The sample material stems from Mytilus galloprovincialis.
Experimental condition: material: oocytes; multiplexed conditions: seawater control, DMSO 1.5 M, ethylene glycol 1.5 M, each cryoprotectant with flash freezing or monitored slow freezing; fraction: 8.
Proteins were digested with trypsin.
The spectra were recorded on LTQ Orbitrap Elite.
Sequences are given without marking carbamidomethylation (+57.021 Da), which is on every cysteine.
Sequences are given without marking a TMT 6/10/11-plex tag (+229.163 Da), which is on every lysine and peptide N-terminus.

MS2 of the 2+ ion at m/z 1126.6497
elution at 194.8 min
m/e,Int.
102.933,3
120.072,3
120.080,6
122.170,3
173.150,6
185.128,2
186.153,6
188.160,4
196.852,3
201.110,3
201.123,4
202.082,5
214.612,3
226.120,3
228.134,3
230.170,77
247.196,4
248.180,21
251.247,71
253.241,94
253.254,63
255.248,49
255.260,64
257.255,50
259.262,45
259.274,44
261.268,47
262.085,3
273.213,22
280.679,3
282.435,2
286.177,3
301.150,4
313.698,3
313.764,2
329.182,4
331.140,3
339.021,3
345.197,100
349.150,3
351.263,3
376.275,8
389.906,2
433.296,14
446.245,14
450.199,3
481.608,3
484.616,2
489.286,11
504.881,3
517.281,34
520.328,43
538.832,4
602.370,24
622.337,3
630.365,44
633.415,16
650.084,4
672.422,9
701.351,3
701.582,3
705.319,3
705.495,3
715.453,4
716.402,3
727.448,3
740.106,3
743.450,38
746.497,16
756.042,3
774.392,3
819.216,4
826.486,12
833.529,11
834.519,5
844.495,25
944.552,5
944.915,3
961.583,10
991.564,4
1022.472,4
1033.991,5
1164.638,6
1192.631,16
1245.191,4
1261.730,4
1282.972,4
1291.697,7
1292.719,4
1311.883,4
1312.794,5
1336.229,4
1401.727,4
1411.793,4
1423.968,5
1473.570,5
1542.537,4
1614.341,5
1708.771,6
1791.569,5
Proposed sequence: N[Deamidated]TALLTFSNVQSLISGK [99%]
PTMs: deamidation on N1
Elemental formula: C95[13C]8H172N22[15N]2O31
Matched intensity: 42%
Bond coverage: 15 of 16
Species: Mytilus galloprovincialis
Annotation:
m/z 120.08: imm(F)
m/z 230.17: whole tag
m/z 286.18: internal-TAL
m/z 301.15: internal-SNV
m/z 329.18: internal-QSL
m/z 331.14: internal-FSN-H2O
m/z 345.20: b1+
m/z 349.15: internal-FSN
m/z 376.28: y1+
m/z 433.30: y2+
m/z 446.25: b2+
m/z 450.20: internal-TFSN
m/z 489.29: a3+
m/z 517.28: b3+
m/z 520.33: y3+
m/z 602.37: a4+
m/z 630.37: b4+
m/z 633.42: y4+
m/z 715.45: a5+
m/z 743.45: b5+
m/z 746.50: y5+
m/z 826.49: b6-H2O+
m/z 833.53: y6+
m/z 844.50: b6+
m/z 944.55: y7-NH3+
m/z 961.58: y7+
m/z 991.56: b7+
m/z 1164.64: a9+
m/z 1192.63: b9+
m/z 1261.73: y10+
m/z 1291.70: b10+